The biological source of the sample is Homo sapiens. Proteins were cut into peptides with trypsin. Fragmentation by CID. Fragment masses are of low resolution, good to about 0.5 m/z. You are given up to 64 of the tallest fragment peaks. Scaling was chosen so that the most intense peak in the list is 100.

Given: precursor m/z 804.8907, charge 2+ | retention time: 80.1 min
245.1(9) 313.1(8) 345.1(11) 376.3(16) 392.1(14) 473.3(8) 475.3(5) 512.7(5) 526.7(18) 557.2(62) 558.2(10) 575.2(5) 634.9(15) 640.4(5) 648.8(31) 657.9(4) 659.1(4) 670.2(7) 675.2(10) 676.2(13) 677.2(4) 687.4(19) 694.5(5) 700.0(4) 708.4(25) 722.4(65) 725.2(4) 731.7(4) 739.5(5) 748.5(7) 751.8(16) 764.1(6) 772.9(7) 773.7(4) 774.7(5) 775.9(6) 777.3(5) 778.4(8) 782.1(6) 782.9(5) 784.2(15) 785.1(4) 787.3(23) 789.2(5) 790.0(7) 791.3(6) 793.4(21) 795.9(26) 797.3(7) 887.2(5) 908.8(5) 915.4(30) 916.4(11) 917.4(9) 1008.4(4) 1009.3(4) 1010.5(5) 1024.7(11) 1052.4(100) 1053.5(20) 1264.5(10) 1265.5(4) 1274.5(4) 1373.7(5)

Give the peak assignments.
313.1 → y2
345.1 → b1
526.7 → y8++ or b7++
557.2 → y4 or b3
648.8 → b9++
670.2 → b4
676.2 → y5-H2O
677.2 → y5-H2O isotope
722.4 → b10++
795.9 → precursor-H2O++
915.4 → b6
916.4 → b6 isotope
1052.4 → y8
1053.5 → y8 isotope
1264.5 → y10
1265.5 → y10 isotope

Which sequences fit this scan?
[TMT6plex]-DPDINMHPFFF
Probability: 0.99
Next best: none

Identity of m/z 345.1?
m/z 345.1 corresponds to b1, i.e. the first residue (D), charge 1+.

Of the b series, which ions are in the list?
b1, b4, b6, b9 and b10.

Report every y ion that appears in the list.
y2, y8 and y10.

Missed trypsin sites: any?
It has none.